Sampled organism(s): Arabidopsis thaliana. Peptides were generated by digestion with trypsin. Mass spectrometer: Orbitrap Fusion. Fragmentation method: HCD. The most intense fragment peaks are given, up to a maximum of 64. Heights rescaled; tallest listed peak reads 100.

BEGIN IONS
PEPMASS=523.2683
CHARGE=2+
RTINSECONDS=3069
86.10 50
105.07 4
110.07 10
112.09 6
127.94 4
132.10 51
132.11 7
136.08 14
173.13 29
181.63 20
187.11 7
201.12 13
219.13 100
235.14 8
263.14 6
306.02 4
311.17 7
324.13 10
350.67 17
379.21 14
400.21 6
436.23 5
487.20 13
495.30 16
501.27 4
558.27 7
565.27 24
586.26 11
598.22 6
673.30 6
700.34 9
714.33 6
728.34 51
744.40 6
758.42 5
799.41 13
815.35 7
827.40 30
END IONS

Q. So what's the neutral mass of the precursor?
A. Subtract 1.00728 from the m/z and multiply the result by 2: 1044.522 Da.

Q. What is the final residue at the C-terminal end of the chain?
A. L/I (leucine or isoleucine).

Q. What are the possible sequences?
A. LQHGEYVSL
Estimated confidence: 0.99

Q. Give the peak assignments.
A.
y1: 132.10
y2: 219.13
b3: 379.21
b4: 436.23
b5: 565.27
b6: 728.34
b7: 827.40
y2-H2O: 201.12
a6: 700.34
a7: 799.41
internal VS: 187.11
internal YV-CO: 235.14
internal YV: 263.14
internal HGE: 324.13
internal HGEY: 487.20
imm(L/I): 86.10
imm(H): 110.07
imm(Y): 136.08

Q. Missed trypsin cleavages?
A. No missed sites.